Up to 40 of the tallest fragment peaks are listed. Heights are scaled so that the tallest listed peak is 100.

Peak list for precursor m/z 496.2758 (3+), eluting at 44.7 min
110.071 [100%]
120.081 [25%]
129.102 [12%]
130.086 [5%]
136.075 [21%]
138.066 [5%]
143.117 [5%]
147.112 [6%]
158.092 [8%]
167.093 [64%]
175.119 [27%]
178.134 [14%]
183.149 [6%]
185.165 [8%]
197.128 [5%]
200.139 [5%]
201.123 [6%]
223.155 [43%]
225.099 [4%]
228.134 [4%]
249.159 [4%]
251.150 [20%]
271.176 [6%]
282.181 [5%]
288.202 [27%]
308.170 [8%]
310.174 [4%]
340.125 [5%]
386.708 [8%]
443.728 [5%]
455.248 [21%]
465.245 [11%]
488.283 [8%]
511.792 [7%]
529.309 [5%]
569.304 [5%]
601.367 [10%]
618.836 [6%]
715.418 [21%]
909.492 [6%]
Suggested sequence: HIVDIH(cam)NLAELR, probable
Molecular formula: C65H107N21O19; Theoretical neutral mass: 1485.8052 Da; Mass error: +0.2 ppm; Bond coverage: 9 of 11; Organism: Escherichia coli
Assigned peaks: 110.071 is Imm-H, 223.155 is a2, 175.119 is y1, 288.202 is y2, 455.248 is y7²⁺, 251.150 is b2, 465.245 is b4, 601.367 is y5, 158.092 is y1-NH3, 488.283 is y4, 308.170 is IH(cam) internal, 386.708 is b6²⁺, 511.792 is y8²⁺, 909.492 is y7, 271.176 is y2-NH3, 618.836 is y10²⁺, 443.728 is b7²⁺, 569.304 is y9²⁺, 200.139 is NL-CO internal, 228.134 is NL internal

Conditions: This sample is of Escherichia coli origin. Enzyme: trypsin. Instrument: Q Exactive, HCD.